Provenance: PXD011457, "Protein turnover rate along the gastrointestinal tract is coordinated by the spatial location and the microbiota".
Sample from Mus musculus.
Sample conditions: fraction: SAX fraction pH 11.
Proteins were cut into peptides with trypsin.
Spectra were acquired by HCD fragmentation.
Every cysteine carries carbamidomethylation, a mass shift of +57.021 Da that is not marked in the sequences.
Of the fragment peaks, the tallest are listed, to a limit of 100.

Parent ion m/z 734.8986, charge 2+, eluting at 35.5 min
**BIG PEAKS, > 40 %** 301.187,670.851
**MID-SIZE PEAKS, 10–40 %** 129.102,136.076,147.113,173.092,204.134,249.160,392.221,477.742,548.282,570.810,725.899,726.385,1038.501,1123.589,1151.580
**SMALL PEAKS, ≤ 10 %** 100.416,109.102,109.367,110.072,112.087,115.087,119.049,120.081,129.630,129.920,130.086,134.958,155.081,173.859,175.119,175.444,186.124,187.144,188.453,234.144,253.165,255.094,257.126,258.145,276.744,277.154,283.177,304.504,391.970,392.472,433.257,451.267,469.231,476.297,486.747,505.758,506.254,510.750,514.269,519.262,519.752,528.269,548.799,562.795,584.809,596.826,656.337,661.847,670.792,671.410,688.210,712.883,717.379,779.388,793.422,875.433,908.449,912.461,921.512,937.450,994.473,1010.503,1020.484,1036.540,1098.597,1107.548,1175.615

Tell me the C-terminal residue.
It is lysine (K).

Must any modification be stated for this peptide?
No modifications to list.

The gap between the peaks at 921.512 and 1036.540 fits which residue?
The observed gap, 115.028, agrees with the residue mass of aspartate (D), 115.027.

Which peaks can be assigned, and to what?
147.113 (y1+ +K), 204.134 (y2+ +G), 301.187 (y3+ +P), 921.512 (y8+), 1036.540 (y9+ +D), 596.826 (y10++ +R), 277.154 (b2+ +YL), 433.257 (b3+ +R), 548.282 (b4+ +D), 477.742 (b7++ +YSR), 528.269 (b8++ +T), 584.809 (b9++ +I), 661.847 (b11++ +PG), 129.102 (y1-H2O+), 130.086 (y1-NH3+), 186.124 (y2-H2O+), 283.177 (y3-H2O+), 1175.615 (y10-NH3+), 937.450 (b7-NH3+), 469.231 (b7-NH3++), 1038.501 (b8-NH3+), 519.262 (b8-H2O++), 519.752 (b8-NH3++), 1151.580 (b9-NH3+), 249.160 (a2+), 725.899 (precursor-H2O++), 726.385 (precursor-NH3++), 155.081 (int. PG), 112.087 (immonium R-NH3), 136.076 (immonium Y)

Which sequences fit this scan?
{"YLRDYSRTIPGK": "almost certain"}

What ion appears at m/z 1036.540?
It is y9+ at m/z 1036.540: the last 9 residues (DYSRTIPGK), charge 1+.